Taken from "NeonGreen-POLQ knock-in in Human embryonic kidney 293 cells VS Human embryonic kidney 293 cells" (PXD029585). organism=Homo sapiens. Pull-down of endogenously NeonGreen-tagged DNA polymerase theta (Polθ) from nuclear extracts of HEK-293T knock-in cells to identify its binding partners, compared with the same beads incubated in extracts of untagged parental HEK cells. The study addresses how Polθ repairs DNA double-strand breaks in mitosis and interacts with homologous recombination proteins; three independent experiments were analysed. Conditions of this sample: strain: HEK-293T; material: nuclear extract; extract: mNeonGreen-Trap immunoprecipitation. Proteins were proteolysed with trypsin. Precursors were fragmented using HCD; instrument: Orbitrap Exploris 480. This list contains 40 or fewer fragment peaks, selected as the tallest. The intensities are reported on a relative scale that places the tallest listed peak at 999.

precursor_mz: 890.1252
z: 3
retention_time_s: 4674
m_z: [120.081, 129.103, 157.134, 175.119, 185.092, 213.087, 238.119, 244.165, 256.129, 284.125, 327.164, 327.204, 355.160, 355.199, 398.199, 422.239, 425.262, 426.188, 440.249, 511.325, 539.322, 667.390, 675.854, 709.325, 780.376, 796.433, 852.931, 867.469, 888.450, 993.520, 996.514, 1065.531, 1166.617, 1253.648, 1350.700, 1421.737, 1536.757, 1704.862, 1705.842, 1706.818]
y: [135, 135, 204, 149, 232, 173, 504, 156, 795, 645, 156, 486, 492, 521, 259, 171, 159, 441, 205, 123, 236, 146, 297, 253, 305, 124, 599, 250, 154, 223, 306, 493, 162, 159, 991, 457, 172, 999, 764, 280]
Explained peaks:
- y1, 175.119
- y3, 425.262
- y5, 667.390
- y6, 796.433
- y7, 867.469
- y8, 996.514
- y10, 1166.617
- y11, 1253.648
- y12, 1350.700
- y12++, 675.854
- y13, 1421.737
- y14, 1536.757
- y16, 1704.862
- y16++, 852.931
- y17++, 888.450
- y21++, 1065.531
- b5, 440.249
- b6, 539.322
- b5-H2O, 422.239
- a2, 157.134
- a6, 511.325
- internal PS, 185.092
- internal PD, 213.087
- internal PSA-H2O, 238.119
- internal PSA, 256.129
- internal PDA, 284.125
- internal PDAA, 355.160
- internal PSAV, 355.199
Assignment: ALPSAVPDAAAPADAPSGLEAELEHLR
Reliability: confident
Modifications: none; Elemental formula: C116H186N32O40; Monoisotopic mass: 2667.3504 Da; Mass error: +1.3 ppm; Explained intensity: 73%; Bond coverage: 15 of 26; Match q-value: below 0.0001; Protein: Ski oncogene (SKI, P12755); Protein positions: 520-546; Order not fixed by the main ion series: A1-A5, P7-A10, P12-A13, G18-L19, L23-E24, H25-L26